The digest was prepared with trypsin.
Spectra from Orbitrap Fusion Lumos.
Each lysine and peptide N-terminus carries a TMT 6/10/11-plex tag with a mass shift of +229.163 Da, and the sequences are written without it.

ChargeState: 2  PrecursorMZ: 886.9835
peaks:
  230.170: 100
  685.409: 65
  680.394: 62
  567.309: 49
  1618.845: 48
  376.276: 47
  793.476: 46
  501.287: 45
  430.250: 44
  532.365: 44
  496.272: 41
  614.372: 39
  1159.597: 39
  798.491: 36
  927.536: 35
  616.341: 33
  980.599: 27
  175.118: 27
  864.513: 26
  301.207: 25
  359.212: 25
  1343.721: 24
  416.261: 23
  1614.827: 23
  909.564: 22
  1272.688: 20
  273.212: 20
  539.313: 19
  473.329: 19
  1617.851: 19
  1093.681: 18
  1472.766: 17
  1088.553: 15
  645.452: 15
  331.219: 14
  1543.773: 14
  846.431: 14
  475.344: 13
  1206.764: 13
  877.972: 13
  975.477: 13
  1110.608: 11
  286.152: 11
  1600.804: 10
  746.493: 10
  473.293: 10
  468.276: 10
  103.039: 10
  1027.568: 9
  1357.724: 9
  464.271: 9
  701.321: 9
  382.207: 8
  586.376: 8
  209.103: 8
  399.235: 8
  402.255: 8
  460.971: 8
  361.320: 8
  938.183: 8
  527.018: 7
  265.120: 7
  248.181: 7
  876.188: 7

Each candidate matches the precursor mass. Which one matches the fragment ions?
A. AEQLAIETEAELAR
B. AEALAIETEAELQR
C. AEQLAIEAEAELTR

The answer is AEALAIETEAELQR, option B.

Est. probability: 0.99
Peak identities:
  175.12 y1
  416.26 y3
  616.34 y5
  846.43 y7
  975.48 y8
  1088.55 y9
  1159.60 y10
  1272.69 y11
  1343.72 y12
  1472.77 y13
  301.21 b1
  430.25 b2
  501.29 b3
  614.37 b4
  685.41 b5
  798.49 b6
  927.54 b7
  286.15 y2-NH3
  399.24 y3-NH3
  273.21 a1
  402.26 a2
  473.29 a3
  586.38 a4
  877.97 prec-H2O(2+)
  230.17 whole tag